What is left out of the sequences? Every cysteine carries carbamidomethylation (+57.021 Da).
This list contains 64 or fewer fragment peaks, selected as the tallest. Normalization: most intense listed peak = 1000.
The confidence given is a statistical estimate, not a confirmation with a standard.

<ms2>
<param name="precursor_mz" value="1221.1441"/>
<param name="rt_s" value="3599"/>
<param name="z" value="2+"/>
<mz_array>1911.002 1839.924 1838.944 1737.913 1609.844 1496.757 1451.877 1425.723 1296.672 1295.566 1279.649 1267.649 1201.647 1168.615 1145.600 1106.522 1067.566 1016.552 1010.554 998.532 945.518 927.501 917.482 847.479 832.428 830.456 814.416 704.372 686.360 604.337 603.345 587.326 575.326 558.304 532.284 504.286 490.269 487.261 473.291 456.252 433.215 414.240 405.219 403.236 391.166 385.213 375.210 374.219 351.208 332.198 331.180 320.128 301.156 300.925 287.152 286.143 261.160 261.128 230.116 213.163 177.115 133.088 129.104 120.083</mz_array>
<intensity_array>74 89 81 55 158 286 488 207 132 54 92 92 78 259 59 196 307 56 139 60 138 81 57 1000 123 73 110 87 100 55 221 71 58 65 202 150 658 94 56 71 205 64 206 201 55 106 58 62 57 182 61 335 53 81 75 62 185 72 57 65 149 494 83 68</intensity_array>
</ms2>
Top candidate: FGDLVATQLAEQTGYPFISAANK (prob. 99%)
PTMs: none
Calculated monoisotopic mass: 2440.2274 Da
Explained intensity: 68%
Cleavages seen: 16 of 22
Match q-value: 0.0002
Stretches of unproven order: F1-D3, G14-Y15, P16-I18, N22-K23
Interpreted peaks:
immonium F 120.083
y1-H2O 129.104
int. LV 213.163
int. TQ 230.116
int. YP 261.128
y2 261.160
int. GDL 286.143
int. ATQ 301.156
b3 320.128
y3 332.198
int. GDLV 385.213
y4 403.236
a4 405.219
int. ATQL 414.240
b4 433.215
y5 490.269
a5 504.286
b5 532.284
int. PFISAA 587.326
b7-H2O 686.360
b7 704.372
b8-H2O 814.416
y8-NH3 830.456
b8 832.428
y8 847.479
b9-H2O 927.501
b9 945.518
b10 1016.552
y10 1067.566
b11 1145.600
y11 1168.615
y12-NH3 1279.649
y12 1296.672
y13 1425.723
y14 1496.757
y15 1609.844
y16 1737.913
y17 1838.944

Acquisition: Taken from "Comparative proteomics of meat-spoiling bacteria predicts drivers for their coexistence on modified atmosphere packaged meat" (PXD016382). Conditions of this sample: material: bacterial cells; medium: meat simulation medium; time: exponential growth phase. Proteolytic enzyme: trypsin. Tandem mass spectra were obtained on Q Exactive HF-X by means of HCD fragmentation.